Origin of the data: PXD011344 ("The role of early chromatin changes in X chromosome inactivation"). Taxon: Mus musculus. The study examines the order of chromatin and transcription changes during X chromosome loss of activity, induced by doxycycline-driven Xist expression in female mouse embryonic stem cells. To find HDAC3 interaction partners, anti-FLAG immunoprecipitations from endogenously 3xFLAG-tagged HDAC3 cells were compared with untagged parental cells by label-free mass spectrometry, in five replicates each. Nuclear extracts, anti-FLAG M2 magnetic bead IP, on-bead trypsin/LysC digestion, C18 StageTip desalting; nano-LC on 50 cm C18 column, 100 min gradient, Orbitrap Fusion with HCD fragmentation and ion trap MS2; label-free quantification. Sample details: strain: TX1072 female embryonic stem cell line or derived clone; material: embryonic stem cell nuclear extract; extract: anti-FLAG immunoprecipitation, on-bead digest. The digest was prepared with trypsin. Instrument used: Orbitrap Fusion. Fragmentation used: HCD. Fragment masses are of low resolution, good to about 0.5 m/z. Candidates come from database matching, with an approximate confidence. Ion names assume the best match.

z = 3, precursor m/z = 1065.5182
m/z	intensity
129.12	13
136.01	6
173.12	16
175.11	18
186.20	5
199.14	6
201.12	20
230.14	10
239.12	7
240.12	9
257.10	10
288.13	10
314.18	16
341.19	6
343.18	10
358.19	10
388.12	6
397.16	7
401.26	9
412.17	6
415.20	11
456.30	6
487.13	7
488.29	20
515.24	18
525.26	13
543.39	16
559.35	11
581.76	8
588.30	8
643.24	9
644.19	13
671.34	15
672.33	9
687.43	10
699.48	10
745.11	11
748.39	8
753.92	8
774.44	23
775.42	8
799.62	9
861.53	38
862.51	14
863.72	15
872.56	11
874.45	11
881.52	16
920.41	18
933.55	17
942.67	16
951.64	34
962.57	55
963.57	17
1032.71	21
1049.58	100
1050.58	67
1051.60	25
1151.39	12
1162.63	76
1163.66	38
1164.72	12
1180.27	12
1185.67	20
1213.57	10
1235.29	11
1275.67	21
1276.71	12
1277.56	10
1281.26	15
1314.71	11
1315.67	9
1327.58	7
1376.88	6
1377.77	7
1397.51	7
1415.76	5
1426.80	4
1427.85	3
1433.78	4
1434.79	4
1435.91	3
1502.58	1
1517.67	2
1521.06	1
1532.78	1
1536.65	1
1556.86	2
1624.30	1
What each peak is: 175.11 = y1 +R; 288.13 = y2 +L; 401.26 = y3 +L; 488.29 = y4 +S; 559.35 = y5 +A; 687.43 = y6 +Q; 774.44 = y7 +S; 861.53 = y8 +S; 962.57 = y9 +T; 1049.58 = y10 +S; 1162.63 = y11 +L; 1275.67 = y12 +L; 1376.88 = y13 +T; 1433.78 = y14 +G; 201.12 = b2 +SL; 314.18 = b3 +L; 415.20 = b4 +T; 543.39 = b5 +Q; 671.34 = b6 +K; 1185.67 = b10; 1314.71 = b11 +E; 745.11 = b21(3+); 397.16 = b4-H2O; 872.56 = b16-H2O(2+); 951.64 = b18-H2O(2+); 173.12 = a2; 525.26 = b5-H2O or y10(2+); 881.52 = b16(2+) or y18-H2O(2+); 775.42 = y7 M+1; 862.51 = y8 M+1; 963.57 = y9 M+1; 1050.58 = y10 M+1; 1163.66 = y11 M+1; 1276.71 = y12 M+1; 1315.67 = b11 M+1; 1377.77 = y13 M+1; 1434.79 = y14 M+1
Shortlist:
1) SLLTQKPHC(triox)EETGSDSGTLLSTSSQASLLR - 80%
2) something else - 20%